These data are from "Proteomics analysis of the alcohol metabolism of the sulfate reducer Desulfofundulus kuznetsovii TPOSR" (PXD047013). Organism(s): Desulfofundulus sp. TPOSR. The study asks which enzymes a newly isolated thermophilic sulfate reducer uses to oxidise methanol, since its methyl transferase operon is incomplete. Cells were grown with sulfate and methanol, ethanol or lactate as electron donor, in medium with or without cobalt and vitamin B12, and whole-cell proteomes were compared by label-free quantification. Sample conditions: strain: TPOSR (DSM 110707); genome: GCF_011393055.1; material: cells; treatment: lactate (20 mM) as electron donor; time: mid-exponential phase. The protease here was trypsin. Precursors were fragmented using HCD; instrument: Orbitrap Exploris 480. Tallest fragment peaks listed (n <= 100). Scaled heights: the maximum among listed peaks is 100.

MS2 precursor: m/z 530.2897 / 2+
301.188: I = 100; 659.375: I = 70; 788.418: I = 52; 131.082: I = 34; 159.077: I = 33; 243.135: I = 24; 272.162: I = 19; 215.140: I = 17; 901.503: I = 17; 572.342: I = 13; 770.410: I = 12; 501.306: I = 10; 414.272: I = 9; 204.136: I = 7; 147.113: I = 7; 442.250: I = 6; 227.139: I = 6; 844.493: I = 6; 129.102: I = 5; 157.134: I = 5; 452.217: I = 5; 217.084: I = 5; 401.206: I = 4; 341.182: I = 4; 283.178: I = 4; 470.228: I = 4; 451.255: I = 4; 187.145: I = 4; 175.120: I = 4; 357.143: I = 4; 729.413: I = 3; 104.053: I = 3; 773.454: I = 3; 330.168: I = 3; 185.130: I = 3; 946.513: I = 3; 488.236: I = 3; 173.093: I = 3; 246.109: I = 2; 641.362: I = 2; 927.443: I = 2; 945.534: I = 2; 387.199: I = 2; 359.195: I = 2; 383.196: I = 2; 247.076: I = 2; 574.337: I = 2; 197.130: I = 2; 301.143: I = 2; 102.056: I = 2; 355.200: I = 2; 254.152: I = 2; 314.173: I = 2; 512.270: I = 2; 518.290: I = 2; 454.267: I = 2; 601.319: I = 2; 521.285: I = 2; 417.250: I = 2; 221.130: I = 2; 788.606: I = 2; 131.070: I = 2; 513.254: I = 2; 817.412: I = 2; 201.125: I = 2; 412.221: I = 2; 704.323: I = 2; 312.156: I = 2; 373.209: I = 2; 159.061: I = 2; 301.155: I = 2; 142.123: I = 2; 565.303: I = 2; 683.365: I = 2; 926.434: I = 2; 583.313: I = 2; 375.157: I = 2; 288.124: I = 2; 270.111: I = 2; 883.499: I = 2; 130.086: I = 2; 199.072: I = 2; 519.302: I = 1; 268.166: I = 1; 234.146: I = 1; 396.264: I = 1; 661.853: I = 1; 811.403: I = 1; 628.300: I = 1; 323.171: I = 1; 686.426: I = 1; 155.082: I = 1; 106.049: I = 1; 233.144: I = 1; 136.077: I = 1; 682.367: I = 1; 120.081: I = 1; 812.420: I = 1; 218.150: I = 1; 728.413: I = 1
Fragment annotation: 147.113 y1 | 204.136 y2 | 301.188 y3 | 414.272 y4 | 501.306 y5 | 572.342 y6 | 659.375 y7 | 788.418 y8 | 901.503 y9 | 451.255 y9^2 | 159.077 b2 | 272.162 b3 | 401.206 b4 | 488.236 b5 | 129.102 y1-H2O | 130.086 y1-NH3 | 283.178 y3-H2O | 396.264 y4-H2O | 641.362 y7-H2O | 770.410 y8-H2O | 883.499 y9-H2O | 442.250 y9-H2O^2 | 254.152 b3-H2O | 383.196 b4-H2O | 470.228 b5-H2O | 628.300 b7-H2O | 131.082 a2 | 521.285 parent-H2O^2 | 155.082 internal PG | 157.134 internal AL-CO | 185.130 internal AL | 199.072 internal ES-H2O | 201.125 internal SL | 217.084 internal ES | 243.135 internal LE | 246.109 internal SAS | 268.166 internal LPG | 312.156 internal LES-H2O | 314.173 internal ALE | 330.168 internal LES | 355.200 internal SLPG | 359.195 internal SASL | 102.056 immonium E
Ranked matches:
1. SALESASLPGK, confident
Modifications: none
Formula: C45H78N12O17
Precursor mass error: +3.8 ppm
Intensity explained: 78%
Bond coverage: 9 of 10
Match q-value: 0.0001
Protein match: DNA gyrase subunit B (gyrB, A0A1M6D121)
Location: 399-409
Precursor neutral mass: 1058.565 Da
Order not fixed by the main ion series: S1-A2
Probably mixed in: ITASLGVAQAK [z=2] - 215.140 b2 | 218.150 y2 | 373.209 b4 | 417.250 y4 | 686.426 y7 | 773.454 y8 | 844.493 y9 | 945.534 y10